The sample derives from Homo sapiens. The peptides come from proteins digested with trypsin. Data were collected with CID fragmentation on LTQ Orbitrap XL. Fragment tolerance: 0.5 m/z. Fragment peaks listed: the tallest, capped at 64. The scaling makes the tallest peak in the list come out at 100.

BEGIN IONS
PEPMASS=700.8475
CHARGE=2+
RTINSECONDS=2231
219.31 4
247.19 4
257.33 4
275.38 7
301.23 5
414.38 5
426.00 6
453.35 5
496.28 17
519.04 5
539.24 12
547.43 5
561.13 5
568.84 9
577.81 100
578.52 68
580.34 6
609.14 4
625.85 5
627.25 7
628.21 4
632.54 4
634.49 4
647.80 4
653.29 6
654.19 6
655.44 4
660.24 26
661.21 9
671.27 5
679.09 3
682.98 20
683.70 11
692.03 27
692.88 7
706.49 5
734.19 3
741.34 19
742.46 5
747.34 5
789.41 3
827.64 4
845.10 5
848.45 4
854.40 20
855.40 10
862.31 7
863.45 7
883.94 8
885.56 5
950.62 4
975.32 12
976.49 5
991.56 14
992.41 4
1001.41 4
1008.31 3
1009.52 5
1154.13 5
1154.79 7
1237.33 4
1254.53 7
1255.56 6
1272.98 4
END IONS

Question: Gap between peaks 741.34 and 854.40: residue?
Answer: The difference is 113.06, which corresponds to leucine or isoleucine (L/I), residue mass 113.08.

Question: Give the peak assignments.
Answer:
426.00 y3 +C(triox)KK
539.24 y4 +L
654.19 y5 +D
741.34 y6 +S
854.40 y7 +L
991.56 y8 +H
496.28 y8^2
577.81 y9^2 +Y
247.19 b2 +FV
660.24 b5 +YHL
747.34 b6 +S
862.31 b7 +D
975.32 b8 +L
1254.53 b10 +C(triox)K
568.84 y9-18^2
692.03 precursor-18^2
661.21 b5 iso1
742.46 y6 iso1
855.40 y7 iso1
976.49 b8 iso1
992.41 y8 iso1
1255.56 b10 iso1

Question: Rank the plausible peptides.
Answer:
1. FVYHLSDLC(triox)KK | high

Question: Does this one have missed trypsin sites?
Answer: Missed after K10; count 1.